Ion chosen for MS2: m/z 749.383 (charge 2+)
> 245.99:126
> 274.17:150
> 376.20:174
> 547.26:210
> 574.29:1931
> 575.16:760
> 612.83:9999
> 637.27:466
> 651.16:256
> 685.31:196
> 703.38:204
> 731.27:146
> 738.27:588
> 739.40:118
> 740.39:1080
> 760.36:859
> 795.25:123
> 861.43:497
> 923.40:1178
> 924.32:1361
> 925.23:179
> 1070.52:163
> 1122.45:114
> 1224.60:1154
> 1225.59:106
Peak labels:
m/z 376.20: y1
m/z 547.26: a5
m/z 574.29: y3
m/z 575.16: b5
m/z 612.83: y9²⁺
m/z 685.31: y4-H2O
m/z 703.38: y4
m/z 738.27: b6
m/z 739.40: b6 M+1
m/z 740.39: p-H2O²⁺
m/z 760.36: y5
m/z 795.25: b7
m/z 923.40: y6
m/z 924.32: b8
m/z 925.23: b8 M+1
m/z 1122.45: b10
m/z 1224.60: y9
m/z 1225.59: y9 M+1
Possible sequences:
- C(cam)LPGFYGEPTK(tmt), probability 99%
Mods: carbamidomethylation on C1 and a TMT 6/10/11-plex tag on K11
Chemical formula: C66[13C]4H105N14[15N]O19S
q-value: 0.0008
Source protein: Laminin subunit alpha-2 (LAMA2, P24043)
Measured neutral mass: 1496.751 Da
Residues the ladder does not order: C1-L2, P3-F5, P9-T10

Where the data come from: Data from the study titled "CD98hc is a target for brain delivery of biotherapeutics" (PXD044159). Material from Homo sapiens was analysed. The peptides result from digestion with trypsin. Measured on Orbitrap Fusion (CID). Fragment m/z values are accurate only to about 0.5.